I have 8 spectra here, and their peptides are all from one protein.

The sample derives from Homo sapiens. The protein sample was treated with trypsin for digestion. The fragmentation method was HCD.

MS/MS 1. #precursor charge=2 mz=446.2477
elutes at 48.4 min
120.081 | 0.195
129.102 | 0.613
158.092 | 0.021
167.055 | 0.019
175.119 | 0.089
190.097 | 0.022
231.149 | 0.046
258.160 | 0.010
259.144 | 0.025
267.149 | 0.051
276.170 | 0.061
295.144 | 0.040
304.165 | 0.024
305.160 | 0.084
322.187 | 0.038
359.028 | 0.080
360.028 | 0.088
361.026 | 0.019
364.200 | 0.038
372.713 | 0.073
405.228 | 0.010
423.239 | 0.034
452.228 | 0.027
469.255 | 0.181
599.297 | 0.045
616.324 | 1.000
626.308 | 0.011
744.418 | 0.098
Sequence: FKFFFR
Certainty: 0.99
Identified fragments: y1 +R at 175.12; y2 +F at 322.19; y3 +F at 469.26; y4 +F at 616.32; y5 +K at 744.42; y5^2 at 372.71; b2 +FK at 276.17; b3 +F at 423.24; y1-NH3 at 158.09; y2-NH3 at 305.16; y3-NH3 at 452.23; y4-NH3 at 599.30; y5-NH3^2 at 364.20; b2-H2O at 258.16; b2-NH3 at 259.14; b3-H2O at 405.23; FF-CO internal at 267.15; FF internal at 295.14; Imm-F at 120.08

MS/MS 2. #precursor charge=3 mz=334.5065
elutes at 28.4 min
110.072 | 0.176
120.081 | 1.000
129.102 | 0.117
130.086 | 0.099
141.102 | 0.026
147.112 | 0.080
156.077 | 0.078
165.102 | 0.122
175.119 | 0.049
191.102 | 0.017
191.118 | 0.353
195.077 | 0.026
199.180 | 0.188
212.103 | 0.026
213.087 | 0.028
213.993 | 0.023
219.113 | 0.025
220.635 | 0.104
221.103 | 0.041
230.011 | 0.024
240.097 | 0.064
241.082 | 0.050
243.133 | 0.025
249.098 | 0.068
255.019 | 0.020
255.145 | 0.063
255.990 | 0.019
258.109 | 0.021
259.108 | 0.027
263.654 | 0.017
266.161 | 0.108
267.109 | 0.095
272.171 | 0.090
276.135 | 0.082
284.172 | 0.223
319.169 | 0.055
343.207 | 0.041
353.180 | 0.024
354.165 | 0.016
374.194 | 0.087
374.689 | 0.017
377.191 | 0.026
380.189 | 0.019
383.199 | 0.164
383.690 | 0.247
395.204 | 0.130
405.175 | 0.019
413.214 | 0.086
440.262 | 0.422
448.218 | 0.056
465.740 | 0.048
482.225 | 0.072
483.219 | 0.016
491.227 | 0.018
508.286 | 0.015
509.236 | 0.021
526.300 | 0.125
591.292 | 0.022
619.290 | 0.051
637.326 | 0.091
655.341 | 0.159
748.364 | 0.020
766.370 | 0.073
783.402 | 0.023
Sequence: AFQQ[Deamidated]LEHK
Certainty: 0.98
Identified fragments: y1 +K at 147.11; y2 +H at 284.17; y3 +E at 413.21; y4 +L at 526.30; y4^2 at 263.65; y5 +Q[Deamidated] at 655.34; y6 +Q at 783.40; y7^2 +F at 465.74; b2 +AF at 219.11; y1-H2O at 129.10; y1-NH3 at 130.09; y2-H2O at 266.16; y3-H2O at 395.20; y4-H2O at 508.29; y5-H2O at 637.33; y5-H2O^2 at 319.17; y6-NH3 at 766.37; y6-H2O^2 at 383.20; y6-NH3^2 at 383.69; a2 at 191.12; Q[Deamidated]L internal at 243.13; EH-H2O internal at 249.10; QQ[Deamidated] internal at 258.11; EH internal at 267.11; FQ internal at 276.14; FQQ[Deamidated] internal at 405.18; Q[Deamidated]LEH internal at 509.24; Imm-H at 110.07; Imm-F at 120.08

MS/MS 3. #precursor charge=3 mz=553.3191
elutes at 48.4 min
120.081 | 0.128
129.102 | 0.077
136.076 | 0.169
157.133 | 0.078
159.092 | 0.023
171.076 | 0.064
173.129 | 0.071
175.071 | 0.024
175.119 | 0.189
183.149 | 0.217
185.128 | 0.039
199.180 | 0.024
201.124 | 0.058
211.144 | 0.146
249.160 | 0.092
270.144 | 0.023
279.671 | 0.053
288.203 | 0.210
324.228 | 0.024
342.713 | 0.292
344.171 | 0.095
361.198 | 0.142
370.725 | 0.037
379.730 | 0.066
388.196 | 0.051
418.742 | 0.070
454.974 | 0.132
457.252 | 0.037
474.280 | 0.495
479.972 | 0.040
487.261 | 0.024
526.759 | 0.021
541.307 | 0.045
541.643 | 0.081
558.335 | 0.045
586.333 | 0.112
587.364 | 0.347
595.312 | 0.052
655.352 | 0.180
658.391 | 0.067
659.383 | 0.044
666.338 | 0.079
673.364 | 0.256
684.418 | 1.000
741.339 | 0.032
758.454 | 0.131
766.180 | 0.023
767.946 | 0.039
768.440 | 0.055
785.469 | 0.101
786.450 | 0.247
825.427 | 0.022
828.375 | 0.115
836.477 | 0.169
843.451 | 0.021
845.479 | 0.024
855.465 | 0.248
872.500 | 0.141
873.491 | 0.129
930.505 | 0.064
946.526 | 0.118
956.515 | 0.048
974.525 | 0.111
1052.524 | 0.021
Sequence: SSGRVVSLSTPIIWR
Certainty: 0.99
Identified fragments: y1 +R at 175.12; y2 +W at 361.20; y3 +I at 474.28; y4 +I at 587.36; y5 +P at 684.42; y5^2 at 342.71; y6 +T at 785.47; y7 +S at 872.50; b2 +SS at 175.07; b4 +GR at 388.20; b5 +V at 487.26; b6 +V at 586.33; b7 +S at 673.36; b8 +L at 786.45; b9 +S at 873.49; b10 +T at 974.53; y2-NH3 at 344.17; y3-NH3 at 457.25; b7-H2O at 655.35; b8-H2O at 768.44; b9-H2O at 855.47; b10-H2O at 956.52; a6 at 558.34; a8 at 758.45; a9 at 845.48; a10 at 946.53; SL-CO internal at 173.13; PI-CO internal at 183.15; SL internal at 201.12; PI internal at 211.14; PII internal at 324.23; Imm-W at 159.09

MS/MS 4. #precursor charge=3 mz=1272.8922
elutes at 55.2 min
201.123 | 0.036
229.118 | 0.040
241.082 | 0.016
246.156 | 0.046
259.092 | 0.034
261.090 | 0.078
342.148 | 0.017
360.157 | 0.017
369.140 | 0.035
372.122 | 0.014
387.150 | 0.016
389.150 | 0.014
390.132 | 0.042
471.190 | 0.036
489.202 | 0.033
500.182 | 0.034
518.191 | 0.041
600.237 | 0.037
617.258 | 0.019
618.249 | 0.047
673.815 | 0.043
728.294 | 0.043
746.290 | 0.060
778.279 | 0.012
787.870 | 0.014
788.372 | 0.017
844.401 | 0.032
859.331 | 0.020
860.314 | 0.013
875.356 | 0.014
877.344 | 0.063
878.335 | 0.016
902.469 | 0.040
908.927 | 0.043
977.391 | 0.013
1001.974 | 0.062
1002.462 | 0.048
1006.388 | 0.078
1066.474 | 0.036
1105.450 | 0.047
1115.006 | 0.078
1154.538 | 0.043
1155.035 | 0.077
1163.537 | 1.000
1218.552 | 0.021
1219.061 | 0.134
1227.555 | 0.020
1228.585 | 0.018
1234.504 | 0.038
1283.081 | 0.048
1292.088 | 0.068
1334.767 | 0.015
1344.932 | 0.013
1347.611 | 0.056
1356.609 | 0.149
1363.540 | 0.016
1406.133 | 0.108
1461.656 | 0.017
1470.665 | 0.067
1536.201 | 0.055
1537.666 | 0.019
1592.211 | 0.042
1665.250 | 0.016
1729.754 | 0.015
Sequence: EVMEEQMEVEEQPPEGEEIEVAEEDRLEEEAR
Certainty: 0.99
Identified fragments: y2 +AR at 246.16; y7 at 902.47; y11^2 at 673.82; y13^2 +EV at 787.87; y14^2 +I at 844.40; y15^2 +E at 908.93; y17^2 +GE at 1001.97; y18^2 +E at 1066.47; y19^2 +P at 1115.01; y20^2 +P at 1163.54; y21^2 +Q at 1227.56; y22^2 +E at 1292.09; y23^2 +E at 1356.61; y24^2 +V at 1406.13; y25^2 +E at 1470.67; y26^2 +M at 1536.20; b2 +EV at 229.12; b3 +M at 360.16; b4 +E at 489.20; b5 +E at 618.25; b6 +Q at 746.29; b7 +M at 877.34; b8 +E at 1006.39; b9 +V at 1105.45; b10 +E at 1234.50; b11 +E at 1363.54; y20-H2O^2 at 1154.54; y20-NH3^2 at 1155.04; y21-H2O^2 at 1218.55; y21-NH3^2 at 1219.06; y22-H2O^2 at 1283.08; y23-H2O^2 at 1347.61; y25-H2O^2 at 1461.66; b3-H2O at 342.15; b4-H2O at 471.19; b5-H2O at 600.24; b6-H2O at 728.29; b7-H2O at 859.33; b7-NH3 at 860.31; a2 at 201.12; EE-H2O internal at 241.08; EE internal at 259.09; ME internal at 261.09; EEQ-H2O internal at 369.14; MEE-H2O internal at 372.12; EEQ internal at 387.15; EQM internal at 389.15; MEE internal at 390.13; MEEQ internal at 518.19; y13^2+i at 788.37

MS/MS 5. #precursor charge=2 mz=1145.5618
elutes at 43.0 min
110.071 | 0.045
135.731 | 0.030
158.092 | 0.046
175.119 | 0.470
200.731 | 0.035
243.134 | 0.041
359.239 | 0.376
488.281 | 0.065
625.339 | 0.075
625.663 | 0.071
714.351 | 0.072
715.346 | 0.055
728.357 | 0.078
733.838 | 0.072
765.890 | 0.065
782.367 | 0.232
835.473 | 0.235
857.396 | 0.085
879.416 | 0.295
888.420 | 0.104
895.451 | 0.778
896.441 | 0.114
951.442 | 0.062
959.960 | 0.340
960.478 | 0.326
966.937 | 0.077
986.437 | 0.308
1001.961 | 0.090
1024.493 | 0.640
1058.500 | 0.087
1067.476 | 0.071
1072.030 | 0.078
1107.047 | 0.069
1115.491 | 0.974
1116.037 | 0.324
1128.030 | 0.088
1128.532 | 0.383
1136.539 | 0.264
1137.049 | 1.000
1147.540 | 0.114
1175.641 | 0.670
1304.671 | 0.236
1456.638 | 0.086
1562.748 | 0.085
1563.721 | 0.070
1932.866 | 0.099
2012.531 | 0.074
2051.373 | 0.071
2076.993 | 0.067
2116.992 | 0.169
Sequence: LEEEAREEEGPWPLHEALR
Certainty: 0.99
Identified fragments: y1 +R at 175.12; y3 +AL at 359.24; y4 +E at 488.28; y5 +H at 625.34; y7 +PL at 835.47; y10 +GPW at 1175.64; y11 +E at 1304.67; y13 +EE at 1562.75; y15^2 +AR at 895.45; y16^2 +E at 959.96; y17^2 +E at 1024.49; b2 +LE at 243.13; b6 at 728.36; b7 +E at 857.40; b8 +E at 986.44; b9 +E at 1115.49; b17^2 at 1001.96; b18^2 +L at 1058.50; y1-NH3 at 158.09; precursor-H2O^2 at 1136.54; precursor-NH3^2 at 1137.05; Imm-H at 110.07

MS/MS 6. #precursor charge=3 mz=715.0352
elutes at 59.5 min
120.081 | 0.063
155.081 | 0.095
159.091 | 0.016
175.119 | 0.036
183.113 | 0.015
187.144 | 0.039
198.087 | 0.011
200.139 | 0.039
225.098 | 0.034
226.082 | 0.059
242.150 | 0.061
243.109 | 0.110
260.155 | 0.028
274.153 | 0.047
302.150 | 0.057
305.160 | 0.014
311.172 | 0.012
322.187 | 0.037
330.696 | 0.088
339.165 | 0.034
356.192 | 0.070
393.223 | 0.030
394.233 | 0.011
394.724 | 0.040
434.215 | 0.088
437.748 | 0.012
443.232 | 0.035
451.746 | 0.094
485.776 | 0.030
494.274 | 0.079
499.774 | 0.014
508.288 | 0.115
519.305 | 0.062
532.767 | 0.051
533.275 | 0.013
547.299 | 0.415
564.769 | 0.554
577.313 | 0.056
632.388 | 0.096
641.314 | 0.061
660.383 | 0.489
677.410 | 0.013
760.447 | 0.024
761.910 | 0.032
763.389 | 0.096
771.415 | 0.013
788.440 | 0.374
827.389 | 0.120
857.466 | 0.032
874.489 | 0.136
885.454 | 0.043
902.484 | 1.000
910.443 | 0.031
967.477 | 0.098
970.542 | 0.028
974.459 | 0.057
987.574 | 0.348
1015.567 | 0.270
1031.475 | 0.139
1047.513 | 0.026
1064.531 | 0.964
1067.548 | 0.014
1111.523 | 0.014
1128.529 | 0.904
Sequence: RNYIIQNIPGFWM[Oxidation]TAFR
Certainty: 0.99
Identified fragments: y1 +R at 175.12; y2 +F at 322.19; y3 +A at 393.22; y4 +T at 494.27; y5 +M[Oxidation] at 641.31; y6 +W at 827.39; y7 +F at 974.46; y8 +G at 1031.48; y9 +P at 1128.53; y9^2 at 564.77; b3 +RNY at 434.22; b4 +I at 547.30; b4^2 at 274.15; b5 +I at 660.38; b5^2 at 330.70; b6 +Q at 788.44; b6^2 at 394.72; b7 +N at 902.48; b7^2 at 451.75; b8 +I at 1015.57; b8^2 at 508.29; y2-NH3 at 305.16; y5-CH4SO at 577.31; y6-CH4SO at 763.39; y8-CH4SO at 967.48; y9-CH4SO at 1064.53; y9-CH4SO^2 at 532.77; b6-NH3 at 771.42; b7-NH3 at 885.45; b7-NH3^2 at 443.23; b8-NH3^2 at 499.77; a4 at 519.31; a5 at 632.39; a6 at 760.45; a7 at 874.49; a8 at 987.57; PG internal at 155.08; IQ internal at 242.15; QN internal at 243.11; PGF internal at 302.15; IQN internal at 356.19; Imm-F at 120.08; Imm-W at 159.09

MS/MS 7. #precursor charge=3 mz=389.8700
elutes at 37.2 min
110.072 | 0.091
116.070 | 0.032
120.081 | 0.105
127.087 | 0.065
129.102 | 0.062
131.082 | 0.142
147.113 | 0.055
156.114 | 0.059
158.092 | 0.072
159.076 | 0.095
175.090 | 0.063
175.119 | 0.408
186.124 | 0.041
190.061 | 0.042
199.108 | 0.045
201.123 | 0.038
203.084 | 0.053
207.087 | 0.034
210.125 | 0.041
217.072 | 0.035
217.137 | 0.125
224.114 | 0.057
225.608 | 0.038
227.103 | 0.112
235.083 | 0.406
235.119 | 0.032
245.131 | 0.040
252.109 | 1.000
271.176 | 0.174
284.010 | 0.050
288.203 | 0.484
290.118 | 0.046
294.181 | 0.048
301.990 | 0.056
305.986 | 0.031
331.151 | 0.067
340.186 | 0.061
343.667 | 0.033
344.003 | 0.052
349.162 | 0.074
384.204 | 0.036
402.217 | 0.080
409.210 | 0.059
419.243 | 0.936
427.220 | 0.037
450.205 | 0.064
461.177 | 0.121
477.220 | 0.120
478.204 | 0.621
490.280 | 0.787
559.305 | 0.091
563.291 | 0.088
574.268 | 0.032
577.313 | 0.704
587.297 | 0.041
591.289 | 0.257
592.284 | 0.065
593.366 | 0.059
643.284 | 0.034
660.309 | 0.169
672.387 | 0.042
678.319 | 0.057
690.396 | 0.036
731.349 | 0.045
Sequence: NHPQ[Deamidated]LSAMIR
Certainty: 0.99
Identified fragments: y1 +R at 175.12; y2 +I at 288.20; y3 +M at 419.24; y3^2 at 210.13; y4 +A at 490.28; y5 +S at 577.31; y6 +L at 690.40; b2 +NH at 252.11; b3 +P at 349.16; b4 +Q[Deamidated] at 478.20; b5 +L at 591.29; b6 +S at 678.32; y1-NH3 at 158.09; y2-NH3 at 271.18; y3-NH3 at 402.22; y5-H2O at 559.31; y6-H2O at 672.39; b2-NH3 at 235.08; b3-H2O at 331.15; b4-NH3 at 461.18; b6-H2O at 660.31; b7-H2O at 731.35; a2 at 224.11; a5 at 563.29; SA-CO internal at 131.08; SA internal at 159.08; AM-CO internal at 175.09; PQ[Deamidated]-CO internal at 199.11; LS internal at 201.12; AM internal at 203.08; MI-CO internal at 217.14; PQ[Deamidated] internal at 227.10; HP internal at 235.12; MI internal at 245.13; SAM internal at 290.12; PQ[Deamidated]L internal at 340.19; PQ[Deamidated]LS internal at 427.22; Imm-H at 110.07

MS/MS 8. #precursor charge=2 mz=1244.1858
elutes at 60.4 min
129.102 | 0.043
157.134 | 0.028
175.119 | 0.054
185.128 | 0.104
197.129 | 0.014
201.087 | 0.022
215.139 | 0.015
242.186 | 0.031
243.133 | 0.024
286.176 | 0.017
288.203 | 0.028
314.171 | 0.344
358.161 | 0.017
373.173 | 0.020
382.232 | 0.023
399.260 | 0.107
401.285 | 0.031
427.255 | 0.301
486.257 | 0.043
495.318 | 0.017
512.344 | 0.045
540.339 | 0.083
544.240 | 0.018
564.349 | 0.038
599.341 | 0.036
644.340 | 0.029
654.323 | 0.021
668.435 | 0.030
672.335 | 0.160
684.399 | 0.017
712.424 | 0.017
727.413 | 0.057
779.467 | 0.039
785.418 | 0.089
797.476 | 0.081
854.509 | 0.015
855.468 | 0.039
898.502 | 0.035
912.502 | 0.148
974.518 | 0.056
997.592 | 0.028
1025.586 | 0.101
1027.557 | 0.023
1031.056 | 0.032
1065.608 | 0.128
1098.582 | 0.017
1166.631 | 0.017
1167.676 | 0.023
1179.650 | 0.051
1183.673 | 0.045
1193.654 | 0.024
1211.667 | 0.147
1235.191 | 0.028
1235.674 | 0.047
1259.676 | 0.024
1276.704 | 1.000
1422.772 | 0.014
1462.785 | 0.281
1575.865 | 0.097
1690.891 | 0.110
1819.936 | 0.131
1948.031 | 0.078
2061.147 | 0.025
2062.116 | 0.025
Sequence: IAEIIKEDLWPNPLQYYLLR
Certainty: 0.99
Identified fragments: y1 +R at 175.12; y2 +L at 288.20; y3 +L at 401.29; y4 +Y at 564.35; y5 +Y at 727.41; y6 +Q at 855.47; y8 +PL at 1065.61; y9 +N at 1179.65; y10 +P at 1276.70; y11 +W at 1462.79; y12 +L at 1575.87; y13 +D at 1690.89; y14 +E at 1819.94; y15 +K at 1948.03; y15^2 at 974.52; y16^2 +I at 1031.06; b2 +IA at 185.13; b3 +E at 314.17; b4 +I at 427.26; b5 +I at 540.34; b6 +K at 668.44; b7 +E at 797.48; b8 +D at 912.50; b9 +L at 1025.59; b10 +W at 1211.67; b12 +PN at 1422.77; y10-NH3 at 1259.68; b7-H2O at 779.47; b10-H2O at 1193.65; a2 at 157.13; a3 at 286.18; a4 at 399.26; a5 at 512.34; a9 at 997.59; a10 at 1183.67; precursor-NH3^2 at 1235.67; AE internal at 201.09; EI-CO internal at 215.14; IK internal at 242.19; EI internal at 243.13; EDL internal at 358.16; KED internal at 373.17; IKED internal at 486.26; EDLW internal at 544.24

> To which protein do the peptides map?
Testis-specific Y-encoded-like protein 1 (TSPYL1, Q9H0U9).

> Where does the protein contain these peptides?
EVMEEQMEVEEQPPEGEEIEVAEEDRLEEEAR (184-215), LEEEAREEEGPWPLHEALR (210-228), AFQQLEHK (249-256), RNYIIQNIPGFWMTAFR (268-284), NHPQLSAMIR (285-294), FKFFFR (321-326), SSGRVVSLSTPIIWR (344-358), IAEIIKEDLWPNPLQYYLLR (392-411).

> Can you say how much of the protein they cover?
121 of its 437 residues (28%).